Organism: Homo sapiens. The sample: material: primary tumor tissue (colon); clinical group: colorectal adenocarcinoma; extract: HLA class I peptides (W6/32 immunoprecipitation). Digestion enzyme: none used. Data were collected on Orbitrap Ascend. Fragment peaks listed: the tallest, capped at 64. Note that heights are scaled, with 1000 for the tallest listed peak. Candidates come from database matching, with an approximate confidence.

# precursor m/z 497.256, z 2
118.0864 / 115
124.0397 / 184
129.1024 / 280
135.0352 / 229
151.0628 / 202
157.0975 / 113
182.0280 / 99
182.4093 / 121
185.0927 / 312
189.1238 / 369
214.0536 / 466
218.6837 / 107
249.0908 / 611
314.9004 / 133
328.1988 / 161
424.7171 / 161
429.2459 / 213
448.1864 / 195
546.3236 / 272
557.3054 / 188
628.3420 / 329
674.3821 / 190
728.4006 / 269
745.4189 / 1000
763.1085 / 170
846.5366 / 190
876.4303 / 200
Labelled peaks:
* 118.0864 = y1
* 189.1238 = y2
* 546.3236 = y5
* 674.3821 = y6
* 745.4189 = y7
* 249.0908 = b2
* 448.1864 = b4
* 876.4303 = b8
* 728.4006 = y7-NH3
* 185.0927 = b2-CH4SO
* 328.1988 = int AQK
* 429.2459 = int AQKT
ID: TM[Oxidation]AQKTQAV
Assignment confidence: 99%
Monoisotopic mass: 992.4961 Da
Measured neutral mass: 992.497 Da
Stretches of unproven order: T1-M2, K5-Q7